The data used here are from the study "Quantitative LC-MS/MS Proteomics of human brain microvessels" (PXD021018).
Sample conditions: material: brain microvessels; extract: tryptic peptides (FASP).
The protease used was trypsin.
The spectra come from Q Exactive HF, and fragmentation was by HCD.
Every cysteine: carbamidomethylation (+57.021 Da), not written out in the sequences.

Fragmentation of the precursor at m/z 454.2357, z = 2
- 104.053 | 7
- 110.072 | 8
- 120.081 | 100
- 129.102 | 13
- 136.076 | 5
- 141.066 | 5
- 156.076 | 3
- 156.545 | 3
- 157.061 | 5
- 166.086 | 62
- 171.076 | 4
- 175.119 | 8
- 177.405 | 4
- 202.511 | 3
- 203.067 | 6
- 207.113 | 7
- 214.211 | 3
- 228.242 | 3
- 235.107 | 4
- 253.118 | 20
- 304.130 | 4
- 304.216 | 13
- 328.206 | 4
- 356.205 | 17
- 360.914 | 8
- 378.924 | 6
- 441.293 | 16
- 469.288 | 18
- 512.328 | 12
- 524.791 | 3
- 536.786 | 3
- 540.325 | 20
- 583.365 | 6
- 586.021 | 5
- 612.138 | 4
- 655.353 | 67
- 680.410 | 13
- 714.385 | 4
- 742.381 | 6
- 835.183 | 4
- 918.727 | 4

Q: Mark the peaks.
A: imm F (120.081); b6 (655.353); y1 (166.086); y2 (253.118); b5 (540.325); b4 (469.288); b3 (356.205); a4 (441.293); a5 (512.328); b7 (742.381); internal-DS (203.067); a3 (328.206); a7 (714.385); y2-18 (235.107)

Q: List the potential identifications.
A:
#1 RAQLADSF [0.98]

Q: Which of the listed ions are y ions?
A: y1 and y2.